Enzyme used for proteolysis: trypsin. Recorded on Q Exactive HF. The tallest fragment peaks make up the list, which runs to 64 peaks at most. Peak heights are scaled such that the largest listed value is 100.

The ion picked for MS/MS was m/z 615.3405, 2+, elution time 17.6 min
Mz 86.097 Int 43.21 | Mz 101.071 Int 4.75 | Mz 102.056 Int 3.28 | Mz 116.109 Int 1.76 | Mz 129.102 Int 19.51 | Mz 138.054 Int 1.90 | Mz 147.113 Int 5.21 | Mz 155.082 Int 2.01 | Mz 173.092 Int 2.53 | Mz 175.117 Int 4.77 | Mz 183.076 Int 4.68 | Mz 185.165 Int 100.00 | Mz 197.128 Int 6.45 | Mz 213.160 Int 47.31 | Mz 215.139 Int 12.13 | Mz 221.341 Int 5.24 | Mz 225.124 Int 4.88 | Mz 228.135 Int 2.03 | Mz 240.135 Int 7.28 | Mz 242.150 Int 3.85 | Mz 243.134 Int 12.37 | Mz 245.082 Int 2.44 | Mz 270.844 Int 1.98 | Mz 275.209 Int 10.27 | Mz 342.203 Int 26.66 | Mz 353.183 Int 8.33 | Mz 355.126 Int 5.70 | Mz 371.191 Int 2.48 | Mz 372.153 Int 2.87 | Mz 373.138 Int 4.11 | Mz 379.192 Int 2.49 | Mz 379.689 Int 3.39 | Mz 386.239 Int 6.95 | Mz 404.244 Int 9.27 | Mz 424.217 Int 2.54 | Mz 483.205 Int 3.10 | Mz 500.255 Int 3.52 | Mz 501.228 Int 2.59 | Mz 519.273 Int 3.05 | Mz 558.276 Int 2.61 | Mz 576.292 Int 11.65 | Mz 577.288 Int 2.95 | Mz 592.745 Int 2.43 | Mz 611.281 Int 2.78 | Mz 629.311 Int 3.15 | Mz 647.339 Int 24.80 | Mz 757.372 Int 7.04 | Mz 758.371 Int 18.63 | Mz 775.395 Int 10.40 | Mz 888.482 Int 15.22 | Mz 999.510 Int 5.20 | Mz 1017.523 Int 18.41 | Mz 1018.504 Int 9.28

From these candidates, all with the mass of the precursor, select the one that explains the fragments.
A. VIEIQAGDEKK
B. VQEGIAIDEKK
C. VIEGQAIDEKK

The answer is A.

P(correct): 99%
Fragment annotation: y1 = 147.11, y2 = 275.21, y3 = 404.24, y4 = 519.27, y5 = 576.29, y6 = 647.34, y7 = 775.40, y8 = 888.48, y9 = 1017.52, b2 = 213.16, b3 = 342.20, y1-H2O = 129.10, y3-H2O = 386.24, y7-NH3 = 758.37, y7-H2O 2+ = 379.19, y7-NH3 2+ = 379.69, y9-H2O = 999.51, y9-H2O 2+ = 500.26, a2 = 185.17, int IE-CO = 215.14, int IE-H2O = 225.12, int IQ = 242.15, int IE = 243.13, int EIQ-H2O = 353.18, int EIQ = 371.19, int QAGD = 372.15, int AGDE = 373.14, imm. L/I = 86.10, imm. Q = 101.07, imm. E = 102.06